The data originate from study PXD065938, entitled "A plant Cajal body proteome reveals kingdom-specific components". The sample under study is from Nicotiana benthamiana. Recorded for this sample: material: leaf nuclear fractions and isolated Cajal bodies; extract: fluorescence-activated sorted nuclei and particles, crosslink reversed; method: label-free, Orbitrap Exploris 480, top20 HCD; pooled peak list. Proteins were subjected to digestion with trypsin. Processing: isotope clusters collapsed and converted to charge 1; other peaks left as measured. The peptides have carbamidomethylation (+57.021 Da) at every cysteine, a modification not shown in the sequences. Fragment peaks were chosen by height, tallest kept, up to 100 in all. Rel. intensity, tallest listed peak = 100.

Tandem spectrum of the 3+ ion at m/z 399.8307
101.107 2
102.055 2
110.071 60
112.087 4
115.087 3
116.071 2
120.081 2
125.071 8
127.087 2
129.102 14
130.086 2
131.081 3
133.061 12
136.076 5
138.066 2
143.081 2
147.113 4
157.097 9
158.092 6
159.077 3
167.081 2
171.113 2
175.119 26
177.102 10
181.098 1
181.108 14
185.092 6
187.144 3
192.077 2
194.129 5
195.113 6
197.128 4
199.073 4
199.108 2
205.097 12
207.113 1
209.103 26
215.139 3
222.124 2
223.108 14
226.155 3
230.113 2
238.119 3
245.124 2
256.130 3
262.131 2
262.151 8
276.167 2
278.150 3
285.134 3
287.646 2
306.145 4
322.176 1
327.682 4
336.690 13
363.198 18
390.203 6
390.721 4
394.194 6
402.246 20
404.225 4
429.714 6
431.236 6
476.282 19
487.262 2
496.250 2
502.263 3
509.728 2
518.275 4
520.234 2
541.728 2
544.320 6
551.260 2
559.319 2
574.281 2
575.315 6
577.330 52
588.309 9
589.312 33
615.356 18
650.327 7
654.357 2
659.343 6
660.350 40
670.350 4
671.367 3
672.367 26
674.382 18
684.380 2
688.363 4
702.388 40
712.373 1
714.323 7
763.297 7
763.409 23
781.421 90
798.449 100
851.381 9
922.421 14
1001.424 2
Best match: DCAHYM(ox)QTR
Posterior probability: 90%
Elemental formula: C47H72N16O17S2
Calculated monoisotopic mass: 1196.4703 Da
Precursor error: -0.0 ppm
Explained intensity: 15%
Bond coverage: 8 of 8
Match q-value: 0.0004
Measured neutral mass: 1196.470 Da
Residues whose order the peaks leave open: none
Annotation:
110.07 → Imm-H
112.09 → Imm-R-NH3
136.08 → Imm-Y
158.09 → y1-NH3
175.12 → y1
276.17 → y2
404.23 → y3
487.26 → y4-CH4SO
509.73 → y8-CH4SO²⁺
541.73 → y8²⁺
551.26 → y4
650.33 → y5-CH4SO
714.32 → y5
851.38 → y6
922.42 → y7